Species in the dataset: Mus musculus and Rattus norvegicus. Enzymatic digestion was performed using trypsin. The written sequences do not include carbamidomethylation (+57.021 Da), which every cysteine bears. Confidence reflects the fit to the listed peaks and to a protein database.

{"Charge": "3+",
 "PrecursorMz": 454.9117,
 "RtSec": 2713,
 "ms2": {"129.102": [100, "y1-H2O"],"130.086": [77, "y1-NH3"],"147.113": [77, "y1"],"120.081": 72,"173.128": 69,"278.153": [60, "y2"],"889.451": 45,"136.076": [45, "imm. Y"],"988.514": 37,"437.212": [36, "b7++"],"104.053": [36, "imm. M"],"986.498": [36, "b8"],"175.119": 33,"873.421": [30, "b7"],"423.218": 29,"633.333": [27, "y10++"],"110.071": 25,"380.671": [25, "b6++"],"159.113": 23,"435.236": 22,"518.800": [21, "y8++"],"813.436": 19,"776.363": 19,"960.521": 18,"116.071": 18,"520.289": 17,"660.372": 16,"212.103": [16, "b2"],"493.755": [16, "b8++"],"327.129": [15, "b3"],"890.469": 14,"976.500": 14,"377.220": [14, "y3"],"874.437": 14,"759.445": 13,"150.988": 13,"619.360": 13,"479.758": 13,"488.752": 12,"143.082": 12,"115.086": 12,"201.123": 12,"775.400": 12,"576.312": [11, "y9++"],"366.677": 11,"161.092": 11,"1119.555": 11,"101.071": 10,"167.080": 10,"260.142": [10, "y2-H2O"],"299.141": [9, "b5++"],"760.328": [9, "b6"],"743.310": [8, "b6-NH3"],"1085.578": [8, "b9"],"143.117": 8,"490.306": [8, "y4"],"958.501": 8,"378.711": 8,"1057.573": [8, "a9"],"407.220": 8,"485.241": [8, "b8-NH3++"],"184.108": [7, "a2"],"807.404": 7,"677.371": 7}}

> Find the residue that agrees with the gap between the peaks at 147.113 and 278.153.
Observed difference: 131.040. Matching residue: methionine (M). Residue mass: 131.040.

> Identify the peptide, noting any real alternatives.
{"PNDNRYLLVMK": "99%"}